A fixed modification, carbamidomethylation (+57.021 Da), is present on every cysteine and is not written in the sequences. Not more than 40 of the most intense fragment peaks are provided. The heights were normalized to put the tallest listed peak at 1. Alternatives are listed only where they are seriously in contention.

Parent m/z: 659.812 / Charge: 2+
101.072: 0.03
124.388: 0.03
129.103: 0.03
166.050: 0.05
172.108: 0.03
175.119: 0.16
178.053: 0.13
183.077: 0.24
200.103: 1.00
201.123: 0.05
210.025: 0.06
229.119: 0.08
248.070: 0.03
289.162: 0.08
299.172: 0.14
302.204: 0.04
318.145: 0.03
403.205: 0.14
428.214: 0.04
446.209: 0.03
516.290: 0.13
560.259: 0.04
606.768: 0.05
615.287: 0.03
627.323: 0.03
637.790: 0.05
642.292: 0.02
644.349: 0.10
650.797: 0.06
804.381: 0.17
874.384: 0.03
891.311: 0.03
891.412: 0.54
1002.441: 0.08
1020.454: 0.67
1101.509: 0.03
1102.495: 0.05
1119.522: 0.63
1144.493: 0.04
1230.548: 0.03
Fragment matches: 175.119 y1 +R | 289.162 y2 +N | 403.205 y3 +N | 516.290 y4 +L | 644.349 y5 +Q | 804.381 y6 +C | 891.412 y7 +S | 446.209 y7++ | 1020.454 y8 +E | 1119.522 y9 +V | 560.259 y9++ | 200.103 b2 +AQ | 299.172 b3 +V | 428.214 b4 +E | 627.323 y5-NH3 | 874.384 y7-NH3 | 1002.441 y8-H2O | 1101.509 y9-H2O | 1102.495 y9-NH3 | 1230.548 y10-NH3 | 615.287 y10-H2O++ | 183.077 b2-NH3 | 172.108 a2 | 201.123 int VE-CO | 229.119 int VE | 248.070 int SC | 101.072 Imm-Q
First choice: AQVESCQLNNR (0.99)
Mods: only the fixed ones
Molecular formula: C51H87N19O20S
Explained intensity: 88%
Bond coverage: 9 of 10
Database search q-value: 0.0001
From protein: Outer kinetochore KNL1 complex subunit KNL1 (KNL1, Q8NG31)
Taxon: Homo sapiens
Neutral mass: 1317.609 Da

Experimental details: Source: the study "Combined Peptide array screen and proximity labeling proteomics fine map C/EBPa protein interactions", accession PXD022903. Sampled organism(s): Homo sapiens. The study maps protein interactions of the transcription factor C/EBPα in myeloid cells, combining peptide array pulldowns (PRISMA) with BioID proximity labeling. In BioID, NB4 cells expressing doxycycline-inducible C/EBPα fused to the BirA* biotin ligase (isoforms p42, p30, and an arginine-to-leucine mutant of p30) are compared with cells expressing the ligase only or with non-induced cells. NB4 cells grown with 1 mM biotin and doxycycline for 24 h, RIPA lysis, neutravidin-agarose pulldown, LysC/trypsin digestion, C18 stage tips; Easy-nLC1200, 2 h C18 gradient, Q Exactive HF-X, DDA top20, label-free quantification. The sample: strain: NB4; material: cells; extract: neutravidin pulldown of biotinylated proteins; method: BioID, label-free DDA, Q Exactive HF-X. The proteins had been digested by trypsin. Peptide fragmentation: HCD.